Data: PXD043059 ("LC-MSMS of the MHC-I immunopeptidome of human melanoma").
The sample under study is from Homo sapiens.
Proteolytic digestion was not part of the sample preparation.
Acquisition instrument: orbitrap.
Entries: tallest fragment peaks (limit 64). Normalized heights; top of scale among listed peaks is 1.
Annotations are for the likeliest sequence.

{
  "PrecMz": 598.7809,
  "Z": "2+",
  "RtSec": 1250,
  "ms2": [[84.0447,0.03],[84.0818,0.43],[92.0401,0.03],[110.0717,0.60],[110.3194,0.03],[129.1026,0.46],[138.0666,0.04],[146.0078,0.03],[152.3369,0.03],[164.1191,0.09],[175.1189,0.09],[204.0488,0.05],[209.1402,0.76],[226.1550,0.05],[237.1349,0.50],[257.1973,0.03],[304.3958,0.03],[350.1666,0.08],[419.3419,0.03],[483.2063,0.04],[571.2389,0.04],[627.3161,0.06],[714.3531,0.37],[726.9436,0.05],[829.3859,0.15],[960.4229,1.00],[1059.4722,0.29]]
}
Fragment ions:
  960.4229 y8+
  209.1402 a2+
  110.0717 immonium H
  237.1349 b2+
  714.3531 y6+
  1059.4722 y9+
  829.3859 y7+
  175.1189 y1+
  350.1666 b3-H2O+
  627.3161 y5+
  483.2063 b4+
  84.0447 immonium E-H2O
Best candidate: HVMDSHVSER [0.99]
Mods: none; Chemical formula: C48H77N17O17S; Precursor error: +5.7 ppm; Backbone bonds with an ion: 6 of 9; From protein: Pleckstrin homology domain-containing family G member 3 (PLEKHG3, A1L390); Protein's organism: Homo sapiens; Neutral mass: 1195.547 Da; Residues whose order the peaks leave open: H6-E9